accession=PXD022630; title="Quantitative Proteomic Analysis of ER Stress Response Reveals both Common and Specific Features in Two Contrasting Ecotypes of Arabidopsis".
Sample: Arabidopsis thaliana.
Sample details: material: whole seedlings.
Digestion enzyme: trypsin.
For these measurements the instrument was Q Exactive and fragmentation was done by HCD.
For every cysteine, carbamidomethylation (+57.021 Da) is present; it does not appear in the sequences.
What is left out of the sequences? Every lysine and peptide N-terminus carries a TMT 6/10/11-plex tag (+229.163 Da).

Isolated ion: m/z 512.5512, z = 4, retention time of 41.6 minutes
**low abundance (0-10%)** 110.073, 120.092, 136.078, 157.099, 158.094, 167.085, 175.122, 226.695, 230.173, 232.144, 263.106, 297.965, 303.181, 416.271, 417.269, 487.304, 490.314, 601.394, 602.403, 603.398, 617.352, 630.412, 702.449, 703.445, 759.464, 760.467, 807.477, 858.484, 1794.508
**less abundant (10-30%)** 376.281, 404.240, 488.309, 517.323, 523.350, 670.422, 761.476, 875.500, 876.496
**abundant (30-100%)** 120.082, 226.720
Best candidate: SSLLPSPTDLHFFK 99%
Precursor mass error: +9.8 ppm
Share of listed intensity explained: 45%
Bonds covered: 8 of 13
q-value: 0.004
Measured neutral mass: 2046.176 Da
Matched peaks:
376.281	y1
523.350	y2
670.422	y3
807.477	y4
617.352	y8²⁺
404.240	b2
517.323	b3
630.412	b4
110.073	immonium H
120.082	immonium F
230.173	intact tag